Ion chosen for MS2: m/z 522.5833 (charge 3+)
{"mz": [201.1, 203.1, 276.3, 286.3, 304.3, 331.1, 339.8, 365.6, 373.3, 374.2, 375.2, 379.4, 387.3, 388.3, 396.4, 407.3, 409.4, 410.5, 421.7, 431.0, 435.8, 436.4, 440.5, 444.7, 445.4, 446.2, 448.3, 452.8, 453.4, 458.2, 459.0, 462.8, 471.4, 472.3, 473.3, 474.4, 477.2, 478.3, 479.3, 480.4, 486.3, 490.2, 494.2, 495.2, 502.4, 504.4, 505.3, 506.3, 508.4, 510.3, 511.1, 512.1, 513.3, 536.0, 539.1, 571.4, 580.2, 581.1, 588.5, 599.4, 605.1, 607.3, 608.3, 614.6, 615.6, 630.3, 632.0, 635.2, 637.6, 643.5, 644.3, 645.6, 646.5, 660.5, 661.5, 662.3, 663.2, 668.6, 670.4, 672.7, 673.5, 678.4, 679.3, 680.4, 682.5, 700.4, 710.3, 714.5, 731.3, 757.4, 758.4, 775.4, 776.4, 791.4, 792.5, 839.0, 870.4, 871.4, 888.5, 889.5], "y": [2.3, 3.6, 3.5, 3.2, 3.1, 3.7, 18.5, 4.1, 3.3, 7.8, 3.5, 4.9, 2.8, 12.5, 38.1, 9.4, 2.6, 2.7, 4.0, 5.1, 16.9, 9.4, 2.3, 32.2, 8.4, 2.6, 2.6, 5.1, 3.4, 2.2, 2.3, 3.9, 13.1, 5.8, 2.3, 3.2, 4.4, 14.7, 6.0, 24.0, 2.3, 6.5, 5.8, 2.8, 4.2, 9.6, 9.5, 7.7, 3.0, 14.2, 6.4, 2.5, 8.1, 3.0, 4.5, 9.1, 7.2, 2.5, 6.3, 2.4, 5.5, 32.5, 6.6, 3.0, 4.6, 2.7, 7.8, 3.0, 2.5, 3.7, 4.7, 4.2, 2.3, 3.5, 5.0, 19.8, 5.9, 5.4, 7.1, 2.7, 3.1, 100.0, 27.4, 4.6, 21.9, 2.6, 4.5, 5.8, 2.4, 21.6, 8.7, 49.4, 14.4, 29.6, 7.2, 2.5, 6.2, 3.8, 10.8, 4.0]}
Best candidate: SDTSVGDIIAEAMEK - confident, 99%
Chemical formula: C64H108N16O27S
Theoretical neutral mass: 1564.7291 Da
Mass error: -0.6 ppm
Cleavages seen: 9 of 14
Peptide ends: one end was not made by the enzyme
Order taken from the database: S1-D2, T3-V5, M13-K15
Peaks accounted for: [(407.3, "y_3"), (478.3, "y_4"), (607.3, "y_5"), (678.4, "y_6"), (339.8, "y_6^2+"), (791.4, "y_7"), (396.4, "y_7^2+"), (510.3, "y_9^2+"), (682.5, "y_13^2+"), (203.1, "b_2"), (490.2, "b_5"), (662.3, "b_7"), (775.4, "b_8"), (388.3, "b_8^2+"), (888.5, "b_9"), (444.7, "b_9^2+"), (480.4, "b_10^2+"), (757.4, "b_8-H2O"), (435.8, "b_9-H2O^2+"), (471.4, "b_10-H2O^2+"), (571.4, "b_12-H2O^2+"), (479.3, "y_4 iso1"), (608.3, "y_5 iso1"), (663.2, "b_7 iso1"), (679.3, "y_6 iso1"), (758.4, "b_8-H2O iso1"), (776.4, "b_8 iso1"), (792.5, "y_7 iso1"), (889.5, "b_9 iso1")]

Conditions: Species listed for the study: Bathymodiolus thermophilus and Bathymodiolus azoricus. Experimental condition: material: gill tissue. Digestion enzyme: trypsin. Expect fragment mass errors of up to 0.5 m/z.